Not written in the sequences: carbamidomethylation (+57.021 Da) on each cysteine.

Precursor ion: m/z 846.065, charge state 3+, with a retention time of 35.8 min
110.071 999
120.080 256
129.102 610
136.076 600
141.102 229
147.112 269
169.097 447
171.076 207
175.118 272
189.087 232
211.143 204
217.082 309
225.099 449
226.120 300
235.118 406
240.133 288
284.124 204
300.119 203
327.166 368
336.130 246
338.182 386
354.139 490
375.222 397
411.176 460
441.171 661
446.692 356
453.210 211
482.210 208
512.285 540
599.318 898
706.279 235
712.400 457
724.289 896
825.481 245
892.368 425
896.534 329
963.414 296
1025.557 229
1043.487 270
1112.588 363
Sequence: DTHSPDAPAASGTSESEALISHLDK, firm
Molecular formula: C105H166N30O43
Theoretical neutral mass: 2535.1725 Da
Explained intensity: 84%
Residues the ladder does not order: D1-T2, P5-A7, S11-E15, L23-D24
Fragment matches: 110.071 is imm H, 129.102 is y1-H2O, 141.102 is int(AP-CO), 147.112 is y1, 169.097 is int(AP), 189.087 is a2, 217.082 is b2, 225.099 is int(HS), 240.133 is int(APA), 284.124 is int(PDA), 300.119 is int(SPD), 327.166 is int(PAAS), 336.130 is b3-H2O, 338.182 is int(ISH), 354.139 is b3, 375.222 is y3, 411.176 is b8^2, 441.171 is b4, 446.692 is b9^2, 453.210 is int(SHLD), 482.210 is b10^2, 512.285 is y4, 599.318 is y5, 706.279 is b7-H2O, 712.400 is y6, 724.289 is b7, 825.481 is y7, 892.368 is b9, 896.534 is y8, 963.414 is b10, 1025.557 is y9, 1112.588 is y10

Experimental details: Recorded for this sample: run type: standard. Precursor fragmentation: HCD. Sample: chemically synthesised peptides.